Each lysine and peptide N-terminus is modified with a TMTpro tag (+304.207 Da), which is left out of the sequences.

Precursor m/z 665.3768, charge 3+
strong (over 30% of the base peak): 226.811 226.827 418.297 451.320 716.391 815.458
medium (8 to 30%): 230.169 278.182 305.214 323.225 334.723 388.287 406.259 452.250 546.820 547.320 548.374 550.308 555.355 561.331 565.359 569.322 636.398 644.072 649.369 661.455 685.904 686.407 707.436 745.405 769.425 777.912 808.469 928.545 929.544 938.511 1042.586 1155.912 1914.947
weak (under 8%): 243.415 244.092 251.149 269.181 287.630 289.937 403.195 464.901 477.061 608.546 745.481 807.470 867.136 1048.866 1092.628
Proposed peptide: TYFVLNGTSAANK
ID confidence: high, 99%
Calculated monoisotopic mass: 1993.1130 Da
Explained intensity: 34%
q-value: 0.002
Order taken from the database: G7-S9
Annotation:
716.39 → b3
451.32 → y1
815.46 → b4
305.21 → whole tag
636.40 → y3
565.36 → y2
569.32 → b2
928.55 → b5
1042.59 → b6
707.44 → y4
406.26 → b1

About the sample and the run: enzyme=trypsin. Instrument for these spectra: Orbitrap Fusion Lumos.